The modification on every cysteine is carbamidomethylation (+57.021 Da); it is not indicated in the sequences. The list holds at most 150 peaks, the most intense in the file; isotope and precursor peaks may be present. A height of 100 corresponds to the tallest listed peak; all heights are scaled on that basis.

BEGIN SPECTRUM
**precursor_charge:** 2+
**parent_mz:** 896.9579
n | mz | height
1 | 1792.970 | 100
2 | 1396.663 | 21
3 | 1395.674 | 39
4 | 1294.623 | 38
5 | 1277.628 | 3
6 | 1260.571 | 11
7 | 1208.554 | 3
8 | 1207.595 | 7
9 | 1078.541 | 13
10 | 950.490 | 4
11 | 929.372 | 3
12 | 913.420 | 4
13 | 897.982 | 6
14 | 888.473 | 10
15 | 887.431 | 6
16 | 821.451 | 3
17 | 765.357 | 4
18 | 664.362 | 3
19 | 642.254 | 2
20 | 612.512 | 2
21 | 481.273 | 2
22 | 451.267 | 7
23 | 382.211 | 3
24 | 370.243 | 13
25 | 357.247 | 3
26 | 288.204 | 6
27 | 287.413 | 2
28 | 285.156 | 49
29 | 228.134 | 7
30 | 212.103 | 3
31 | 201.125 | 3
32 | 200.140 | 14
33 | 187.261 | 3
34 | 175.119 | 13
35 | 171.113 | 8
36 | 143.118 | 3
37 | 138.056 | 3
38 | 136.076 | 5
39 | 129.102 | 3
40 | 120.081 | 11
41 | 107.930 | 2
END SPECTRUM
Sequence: VANITSEQEEQLYLR (99%)
Matched intensity: 49%; Protein match: Uncharacterized protein (1F7.275, Q586C8); Location: 882-896; Neutral mass: 1791.901 Da; Order taken from the database: V1-A2, E10-L12
Labelled peaks:
ion	m/z
y1	175.12
y2	288.20
y3	451.27
y6	821.45
y7	950.49
y8	1078.54
y9	1207.60
y10	1294.62
y11	1395.67
b2	171.11
b3	285.16
b5-H2O	481.27
a2	143.12
internal NI-CO	200.14
internal NI	228.13
imm Y	136.08

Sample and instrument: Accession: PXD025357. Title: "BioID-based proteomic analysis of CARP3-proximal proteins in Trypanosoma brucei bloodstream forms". The sample was obtained from Trypanosoma brucei. The sample: material: cells; time: bloodstream form. The proteins underwent trypsin digestion. Instrument | Q Exactive. The peak lists were processed by MaxQuant, which moves fragments of known charge to their 1+ m/z.